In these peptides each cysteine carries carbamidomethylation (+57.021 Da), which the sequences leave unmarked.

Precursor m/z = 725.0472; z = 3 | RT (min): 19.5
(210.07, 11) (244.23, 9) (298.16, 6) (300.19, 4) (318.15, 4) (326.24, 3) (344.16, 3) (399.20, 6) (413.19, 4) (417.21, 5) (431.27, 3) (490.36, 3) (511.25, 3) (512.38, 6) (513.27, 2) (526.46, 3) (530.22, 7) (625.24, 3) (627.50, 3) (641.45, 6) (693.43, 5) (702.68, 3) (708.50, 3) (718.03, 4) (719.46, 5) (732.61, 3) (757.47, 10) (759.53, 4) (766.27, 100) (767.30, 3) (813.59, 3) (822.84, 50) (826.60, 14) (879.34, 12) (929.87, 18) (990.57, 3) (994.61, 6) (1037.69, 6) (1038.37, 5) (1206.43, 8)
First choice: VSETIIPSQAGWNKGDSQKK (0.90)
PTMs: none
Elemental formula: C94H153N27O32
Calculated mass: 2172.1175 Da
Bonds covered: 6 of 19
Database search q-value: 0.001
From protein: Protein unc-87 (unc-87, P37806)
Organism: Caenorhabditis elegans
Order taken from the database: S2-E3, P7-D16, S17-K20
What each peak is:
ion	m/z
b3-H2O	298.16
b4-H2O	399.20
b4	417.21
y4	490.36
b5-H2O	512.38
b5-H2O iso1	513.27
b5	530.22
y14^2	766.27
y15^2	822.84
y16^2	879.34
y17^2	929.87
y19^2	1037.69

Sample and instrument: Material from Caenorhabditis elegans was analysed. The sample: strain: N2; genotype: wild type; material: whole worms; time: young adult; extract: amyloid enrichment (water-recovered, NaCl-precipitated insoluble fraction). The proteins underwent trypsin digestion. Fragment spectra were generated by HCD and measured on Orbitrap Fusion Lumos. The fragment scans are low resolution (about ±0.5 m/z).